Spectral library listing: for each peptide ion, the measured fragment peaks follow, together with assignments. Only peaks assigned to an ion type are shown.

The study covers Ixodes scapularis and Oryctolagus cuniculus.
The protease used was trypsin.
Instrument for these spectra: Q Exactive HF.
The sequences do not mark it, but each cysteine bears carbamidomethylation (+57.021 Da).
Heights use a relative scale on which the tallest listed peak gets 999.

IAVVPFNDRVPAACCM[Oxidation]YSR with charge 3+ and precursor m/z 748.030
157.135 181 (a2+)
171.114 34 (AV internal)
171.151 92 (VV-CO internal)
175.120 63 (y1+)
185.130 652 (b2+)
199.145 28 (VV internal)
245.130 30 (y2-NH3+)
270.183 48 (AVV internal)
284.199 666 (b3+)
355.273 112 (a4+)
383.267 64 (b4+)
630.302 48 (PFNDR internal)
661.811 133 (y11-CH4SO++)
693.813 91 (y11++)
719.326 47 (y12-CH4SO++)
729.372 50 (PFNDRV internal)
732.283 29 (y5+)
751.321 37 (y12++)
808.338 46 (y13++)
849.885 53 (y14-CH4SO++)
881.885 57 (y14++)
882.384 76 (y14++ isotope)
898.411 999 (y15-CH4SO++)
921.901 47 (y15-NH3++)
930.411 808 (y15++)
947.945 121 (y16-CH4SO++)
979.946 119 (y16++)
997.484 131 (y17-CH4SO++)
1029.481 76 (y17++)
1033.001 49 (y18-CH4SO++)
1064.994 37 (y18++)
1067.441 72 (y9-CH4SO+)
1131.439 44 (y9+)
1166.512 27 (y10-CH4SO+)
Certainty: firm, 99%

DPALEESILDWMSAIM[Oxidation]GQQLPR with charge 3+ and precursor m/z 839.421
175.120 259 (y1+)
201.125 97 (SI internal)
213.089 79 (b2+)
229.119 103 (LD internal)
266.113 80 (b3-H2O+)
272.174 999 (y2+)
284.127 406 (b3+)
369.217 72 (a4+)
385.258 340 (y3+)
397.212 130 (b4+)
655.305 120 (b6+)
698.405 695 (y6+)
742.326 128 (b7+)
781.440 359 (y7-CH4SO+)
845.436 434 (y7+)
958.521 141 (y8+)
968.504 123 (b9+)
1052.592 287 (y10-CH4SO+)
1083.535 306 (b10+)
1116.587 160 (y10+)
Certainty: good, 90%

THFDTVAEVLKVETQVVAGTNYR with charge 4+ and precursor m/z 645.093
201.089 27 (AE internal)
230.115 43 (TQ internal)
239.116 176 (b2+)
296.648 35 (y5-H2O++)
321.158 24 (y2-NH3+)
332.166 44 (y6-H2O++)
338.185 69 (y2+)
386.184 71 (b3+)
435.201 30 (y3-NH3+)
452.230 48 (y3+)
500.743 25 (b9++)
501.208 44 (b4+)
553.274 101 (y4+)
584.249 39 (b5-H2O+)
592.288 81 (y5-H2O+)
602.262 55 (b5+)
610.299 774 (y5+)
663.324 134 (y6-H2O+)
664.316 62 (y6-NH3+)
670.871 31 (b12++)
681.335 999 (y6+)
701.328 146 (b6+)
726.391 39 (b13-H2O++)
735.391 68 (b13++)
754.353 37 (b7-H2O+)
762.393 54 (y7-H2O+)
772.368 125 (b7+)
776.910 57 (b14-H2O++)
780.404 397 (y7+)
785.919 55 (b14++)
840.941 51 (b15-H2O++)
841.438 80 (b15-NH3++)
849.945 146 (b15++)
879.475 87 (y8+)
883.398 30 (b8-H2O+)
890.974 27 (b16-NH3++)
899.481 63 (b16++)
901.411 230 (b8+)
982.462 24 (b9-H2O+)
1000.481 233 (b9+)
1095.555 26 (b10-H2O+)
1113.567 200 (b10+)
Certainty: firm, 99%